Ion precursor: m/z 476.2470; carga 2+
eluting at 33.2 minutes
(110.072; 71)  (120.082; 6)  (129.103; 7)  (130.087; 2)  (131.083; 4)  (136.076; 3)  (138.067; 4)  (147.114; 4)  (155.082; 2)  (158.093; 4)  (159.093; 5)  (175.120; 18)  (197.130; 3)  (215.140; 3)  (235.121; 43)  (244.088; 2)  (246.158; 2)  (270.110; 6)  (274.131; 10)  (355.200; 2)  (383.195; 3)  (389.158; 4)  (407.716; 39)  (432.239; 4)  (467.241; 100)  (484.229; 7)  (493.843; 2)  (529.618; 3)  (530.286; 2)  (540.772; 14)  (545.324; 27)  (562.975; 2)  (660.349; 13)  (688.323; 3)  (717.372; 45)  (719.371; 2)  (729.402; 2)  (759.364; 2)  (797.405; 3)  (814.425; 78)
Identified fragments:
175.120 → y1
246.158 → y2
432.239 → y3
545.324 → y4
660.349 → y5
717.372 → y6
814.425 → y7
407.716 → y7++
235.121 → b2
158.093 → y1-NH3
797.405 → y7-NH3
274.131 → b3-H2O
389.158 → b4-H2O
688.323 → b6-H2O
759.364 → b7-H2O
467.241 → precursor-H2O++
155.082 → internal PG
270.110 → internal PGD
383.195 → internal PGDL
110.072 → H immonium
159.093 → W immonium
Possible identities:
1. HPGDLWAR (firm, 99%)
PTMs: none; Monoisotopic mass: 950.4722 Da; Precursor mass error: +7.6 ppm; Intensity explained: 87%; Bond coverage: 7 of 7; Source protein: PiggyBac transposable element-derived protein 1 (PGBD1, Q96JS3); Protein positions: 318-325; Protein's organism: Homo sapiens; Order not fixed by the main ion series: none

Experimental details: Taxonomy: Homo sapiens. The protein sample was treated with trypsin for digestion. Which fragmentation method? HCD.